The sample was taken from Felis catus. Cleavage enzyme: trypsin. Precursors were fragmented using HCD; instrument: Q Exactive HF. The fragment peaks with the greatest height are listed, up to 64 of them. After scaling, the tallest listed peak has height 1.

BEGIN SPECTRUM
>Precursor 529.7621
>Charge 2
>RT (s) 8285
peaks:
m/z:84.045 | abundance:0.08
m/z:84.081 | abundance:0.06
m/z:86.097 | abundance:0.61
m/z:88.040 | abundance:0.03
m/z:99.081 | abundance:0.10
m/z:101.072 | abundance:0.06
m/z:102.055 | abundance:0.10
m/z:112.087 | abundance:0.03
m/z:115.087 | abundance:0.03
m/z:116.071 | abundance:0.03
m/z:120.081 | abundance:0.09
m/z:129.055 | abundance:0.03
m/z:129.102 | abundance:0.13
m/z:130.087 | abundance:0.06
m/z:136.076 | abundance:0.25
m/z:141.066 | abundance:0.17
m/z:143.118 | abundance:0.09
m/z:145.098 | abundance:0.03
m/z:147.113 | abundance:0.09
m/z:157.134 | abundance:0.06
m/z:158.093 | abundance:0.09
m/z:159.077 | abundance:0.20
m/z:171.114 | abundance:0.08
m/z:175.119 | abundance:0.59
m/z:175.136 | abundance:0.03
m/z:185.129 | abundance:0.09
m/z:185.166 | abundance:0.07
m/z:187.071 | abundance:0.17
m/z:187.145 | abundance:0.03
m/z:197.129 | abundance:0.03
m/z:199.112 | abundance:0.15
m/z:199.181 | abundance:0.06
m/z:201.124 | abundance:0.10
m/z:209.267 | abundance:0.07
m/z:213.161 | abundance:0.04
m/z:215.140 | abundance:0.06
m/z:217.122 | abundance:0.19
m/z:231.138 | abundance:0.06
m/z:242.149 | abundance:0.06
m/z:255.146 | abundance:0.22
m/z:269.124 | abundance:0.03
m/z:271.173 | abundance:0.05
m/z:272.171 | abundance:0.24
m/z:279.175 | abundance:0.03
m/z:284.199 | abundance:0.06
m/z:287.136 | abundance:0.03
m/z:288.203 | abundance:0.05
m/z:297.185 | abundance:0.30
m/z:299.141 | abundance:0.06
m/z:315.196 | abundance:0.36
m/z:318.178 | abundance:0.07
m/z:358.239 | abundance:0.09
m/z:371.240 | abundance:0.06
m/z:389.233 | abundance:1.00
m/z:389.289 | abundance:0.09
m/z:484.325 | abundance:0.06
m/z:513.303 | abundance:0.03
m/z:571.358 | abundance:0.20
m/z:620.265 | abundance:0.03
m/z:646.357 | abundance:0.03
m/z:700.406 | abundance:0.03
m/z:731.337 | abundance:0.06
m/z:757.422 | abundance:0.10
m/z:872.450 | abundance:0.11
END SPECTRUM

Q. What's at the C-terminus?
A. Arginine [R].

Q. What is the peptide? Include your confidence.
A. GEDGESLVPR (confident, 99%)

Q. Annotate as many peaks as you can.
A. 84.045 is Imm-E-H2O | 86.097 is Imm-L/I | 88.040 is Imm-D | 102.055 is Imm-E | 112.087 is Imm-R-NH3 | 158.093 is y1-NH3 | 159.077 is a2 | 175.119 is y1 | 187.071 is b2 | 255.146 is y2-NH3 | 272.171 is y2 | 371.240 is y3 | 484.325 is y4 | 571.358 is y5 | 700.406 is y6 | 757.422 is y7 | 872.450 is y8

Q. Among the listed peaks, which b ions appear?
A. b2.

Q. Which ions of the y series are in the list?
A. y1, y2, y3, y4, y5, y6, y7 and y8.